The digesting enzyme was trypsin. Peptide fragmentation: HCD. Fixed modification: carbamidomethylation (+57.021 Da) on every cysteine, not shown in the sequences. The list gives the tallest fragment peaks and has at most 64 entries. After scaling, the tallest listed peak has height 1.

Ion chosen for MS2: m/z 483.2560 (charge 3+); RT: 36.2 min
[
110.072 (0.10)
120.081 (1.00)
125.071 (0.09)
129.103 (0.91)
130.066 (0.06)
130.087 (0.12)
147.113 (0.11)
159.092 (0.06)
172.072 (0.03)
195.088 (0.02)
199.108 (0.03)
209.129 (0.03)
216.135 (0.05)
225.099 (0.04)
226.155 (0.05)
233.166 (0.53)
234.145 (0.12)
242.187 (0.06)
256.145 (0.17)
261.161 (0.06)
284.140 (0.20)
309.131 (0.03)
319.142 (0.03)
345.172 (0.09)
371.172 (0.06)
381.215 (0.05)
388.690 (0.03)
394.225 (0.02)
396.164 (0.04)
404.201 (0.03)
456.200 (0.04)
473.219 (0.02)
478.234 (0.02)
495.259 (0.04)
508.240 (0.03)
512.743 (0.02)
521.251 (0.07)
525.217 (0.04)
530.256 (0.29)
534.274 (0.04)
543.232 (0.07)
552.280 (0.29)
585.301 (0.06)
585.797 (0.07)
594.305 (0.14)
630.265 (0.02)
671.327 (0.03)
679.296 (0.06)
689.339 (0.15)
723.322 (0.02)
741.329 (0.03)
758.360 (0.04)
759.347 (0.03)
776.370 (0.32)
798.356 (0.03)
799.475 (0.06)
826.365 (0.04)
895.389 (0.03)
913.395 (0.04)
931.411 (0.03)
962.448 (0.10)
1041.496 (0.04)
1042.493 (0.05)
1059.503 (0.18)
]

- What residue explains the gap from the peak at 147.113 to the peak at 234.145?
  Between the peaks lies a gap of 87.032, matching serine (S), for which the residue mass is 87.032.

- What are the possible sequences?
  FLKPWSHGNFSK (prob. 99%)

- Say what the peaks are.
  147.113 -> y1 +K, 234.145 -> y2 +S, 381.215 -> y3 +F, 495.259 -> y4 +N, 552.280 -> y5 +G, 689.339 -> y6 +H, 345.172 -> y6++, 776.370 -> y7 +S, 388.690 -> y7++, 962.448 -> y8 +W, 1059.503 -> y9 +P, 530.256 -> y9++, 594.305 -> y10++ +K, 261.161 -> b2 +FL, 534.274 -> b9++, 129.103 -> y1-H2O, 130.087 -> y1-NH3, 216.135 -> y2-H2O, 478.234 -> y4-NH3, 671.327 -> y6-H2O, 758.360 -> y7-H2O, 759.347 -> y7-NH3, 473.219 -> y8-NH3++, 1041.496 -> y9-H2O, 521.251 -> y9-H2O++, 585.301 -> y10-H2O++, 233.166 -> a2, 172.072 -> internal GN, 195.088 -> internal HG, 225.099 -> internal SH, 226.155 -> internal KP, 242.187 -> internal LK, 256.145 -> internal PW-CO, 284.140 -> internal PW, 309.131 -> internal HGN, 319.142 -> internal GNF, 371.172 -> internal PWS, 396.164 -> internal SHGN, 456.200 -> internal HGNF, 679.296 -> internal PWSHGN, 110.072 -> imm H, 120.081 -> imm F, 159.092 -> imm W, 585.797 -> y10-H2O++ 13C, 1042.493 -> y9-H2O 13C

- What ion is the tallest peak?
  m/z 120.081 corresponds to imm F, i.e. the immonium ion of phenylalanine.

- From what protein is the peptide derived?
  T-cell surface glycoprotein CD1e, membrane-associated (CD1E, P15812), residues 76 to 87.

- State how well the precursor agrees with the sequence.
  From the calculated m/z, 483.2542, an error of +3.7 ppm follows.